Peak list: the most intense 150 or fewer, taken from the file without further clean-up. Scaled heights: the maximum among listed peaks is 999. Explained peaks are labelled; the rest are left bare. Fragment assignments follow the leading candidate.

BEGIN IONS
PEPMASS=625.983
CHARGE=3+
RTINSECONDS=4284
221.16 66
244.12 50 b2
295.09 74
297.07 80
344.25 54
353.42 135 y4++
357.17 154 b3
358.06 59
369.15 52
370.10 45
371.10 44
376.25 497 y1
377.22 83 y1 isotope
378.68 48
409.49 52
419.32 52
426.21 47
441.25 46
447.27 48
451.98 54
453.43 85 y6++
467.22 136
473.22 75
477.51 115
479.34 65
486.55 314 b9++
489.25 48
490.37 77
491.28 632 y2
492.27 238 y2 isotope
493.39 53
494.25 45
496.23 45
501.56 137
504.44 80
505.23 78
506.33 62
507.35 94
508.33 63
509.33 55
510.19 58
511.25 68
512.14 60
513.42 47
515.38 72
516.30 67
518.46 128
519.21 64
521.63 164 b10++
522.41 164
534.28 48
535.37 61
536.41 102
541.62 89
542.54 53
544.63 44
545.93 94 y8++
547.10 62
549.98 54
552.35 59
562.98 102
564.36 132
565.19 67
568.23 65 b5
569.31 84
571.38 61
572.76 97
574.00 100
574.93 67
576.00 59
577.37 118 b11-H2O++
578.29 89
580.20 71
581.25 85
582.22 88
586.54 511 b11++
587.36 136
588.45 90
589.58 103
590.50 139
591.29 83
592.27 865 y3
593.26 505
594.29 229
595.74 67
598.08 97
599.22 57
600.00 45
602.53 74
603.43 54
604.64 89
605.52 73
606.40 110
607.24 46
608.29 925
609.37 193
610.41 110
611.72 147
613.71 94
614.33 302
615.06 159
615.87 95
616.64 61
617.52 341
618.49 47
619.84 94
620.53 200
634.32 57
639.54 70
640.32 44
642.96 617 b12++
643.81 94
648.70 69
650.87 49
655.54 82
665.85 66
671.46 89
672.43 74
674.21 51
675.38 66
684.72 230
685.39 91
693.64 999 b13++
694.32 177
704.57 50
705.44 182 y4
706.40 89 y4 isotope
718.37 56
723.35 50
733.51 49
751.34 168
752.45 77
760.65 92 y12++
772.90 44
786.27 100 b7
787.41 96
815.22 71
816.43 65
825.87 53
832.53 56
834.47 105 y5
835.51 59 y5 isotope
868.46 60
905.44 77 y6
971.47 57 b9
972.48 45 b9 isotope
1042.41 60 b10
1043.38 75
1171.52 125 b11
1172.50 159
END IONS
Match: QDLPNAM(ox)NAAEITDK(tmt)
Reliability: confident
Theoretical neutral mass: 1874.9247 Da; Bond coverage: 10 of 14

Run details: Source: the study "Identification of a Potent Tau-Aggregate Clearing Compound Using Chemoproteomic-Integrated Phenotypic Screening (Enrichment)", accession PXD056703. Sample origin: Homo sapiens. Experimental condition: strain: SH-SY5Y; material: cell lysate; extract: streptavidin enrichment of probe-labelled proteins. Proteolysis was carried out with trypsin. The spectra come from Orbitrap Fusion Lumos, and fragmentation was by CID. Expect fragment mass errors of up to 0.5 m/z.